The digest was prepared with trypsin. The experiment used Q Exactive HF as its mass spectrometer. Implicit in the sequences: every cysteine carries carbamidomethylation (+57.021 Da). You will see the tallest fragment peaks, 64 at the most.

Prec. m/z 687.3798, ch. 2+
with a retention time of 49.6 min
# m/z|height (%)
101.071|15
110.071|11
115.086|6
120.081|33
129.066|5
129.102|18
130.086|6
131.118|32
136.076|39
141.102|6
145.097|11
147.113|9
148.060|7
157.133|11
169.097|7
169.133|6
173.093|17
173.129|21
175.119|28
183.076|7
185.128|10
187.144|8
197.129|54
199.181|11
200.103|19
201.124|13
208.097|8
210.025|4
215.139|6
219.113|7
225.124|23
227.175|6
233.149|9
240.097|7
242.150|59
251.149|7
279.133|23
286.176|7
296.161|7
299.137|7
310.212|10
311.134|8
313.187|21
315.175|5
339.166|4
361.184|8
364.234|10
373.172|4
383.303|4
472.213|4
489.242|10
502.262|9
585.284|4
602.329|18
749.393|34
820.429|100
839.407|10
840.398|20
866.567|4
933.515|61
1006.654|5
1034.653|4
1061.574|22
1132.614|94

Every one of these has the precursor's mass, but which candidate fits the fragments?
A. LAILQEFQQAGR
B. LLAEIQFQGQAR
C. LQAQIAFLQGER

The answer is C, LQAQIAFLQGER. Counting the matched b and y ions gives 2 for A, 2 for B and 11 for C.

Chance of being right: 0.99
Fragment annotation:
Q immonium: 101.07
F immonium: 120.08
int IA-CO: 157.13
y1: 175.12
int IA: 185.13
int QA: 200.10
int AF: 219.11
b2-NH3: 225.12
b2: 242.15
b3-NH3: 296.16
b3: 313.19
y3: 361.18
y4-NH3: 472.21
y4: 489.24
y5: 602.33
y6: 749.39
y7: 820.43
y8: 933.52
y9: 1061.57
y10: 1132.61